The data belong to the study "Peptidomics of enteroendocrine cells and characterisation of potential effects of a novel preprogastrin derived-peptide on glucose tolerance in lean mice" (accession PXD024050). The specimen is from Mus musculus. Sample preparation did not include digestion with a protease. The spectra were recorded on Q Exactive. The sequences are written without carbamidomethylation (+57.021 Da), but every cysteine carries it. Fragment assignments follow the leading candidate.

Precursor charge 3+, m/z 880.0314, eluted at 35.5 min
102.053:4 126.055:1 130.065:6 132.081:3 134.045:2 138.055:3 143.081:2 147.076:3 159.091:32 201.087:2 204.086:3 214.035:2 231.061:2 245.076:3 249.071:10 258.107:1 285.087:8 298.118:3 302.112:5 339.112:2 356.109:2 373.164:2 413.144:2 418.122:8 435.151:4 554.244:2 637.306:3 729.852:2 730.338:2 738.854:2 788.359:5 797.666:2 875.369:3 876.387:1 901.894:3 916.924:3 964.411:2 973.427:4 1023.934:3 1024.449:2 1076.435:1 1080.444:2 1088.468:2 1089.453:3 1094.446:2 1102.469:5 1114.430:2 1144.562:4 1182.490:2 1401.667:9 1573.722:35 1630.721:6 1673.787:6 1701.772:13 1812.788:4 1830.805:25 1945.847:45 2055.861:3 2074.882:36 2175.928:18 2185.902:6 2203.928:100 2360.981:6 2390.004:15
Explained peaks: 102.05 [imm(E)], 134.05 [y(1)], 147.08 [a(2)], 159.09 [imm(W)], 201.09 [AE internal], 231.06 [y(2)-H2O], 245.08 [ED internal], 249.07 [y(2)], 258.11 [EQ internal], 302.11 [WD internal], 435.15 [y(3)], 637.31 [b(11) 2+], 729.85 [b(13) 2+], 964.41 [b(18)-H2O 2+], 973.43 [b(18) 2+], 1102.47 [b(20) 2+], 1144.56 [b(10)], 1401.67 [b(12)], 1573.72 [b(14)], 1630.72 [b(15)], 1673.79 [a(16)], 1701.77 [b(16)], 1812.79 [b(17)-H2O], 1830.81 [b(17)], 1945.85 [b(18)], 2074.88 [b(19)], 2175.93 [a(20)], 2185.90 [b(20)-H2O], 2203.93 [b(20)], 2390.00 [b(21)]
Best candidate: SSERNTAEIREQGDGAEDEEWDD - high, 99%
Mods: none | Formula: C104H156N32O49 | Calculated mass: 2637.0699 Da | Precursor error: +0.9 ppm | Matched intensity: 81% | Taxon: Mus musculus | Precursor neutral mass: 2637.072 Da | Order taken from the database: S1-R10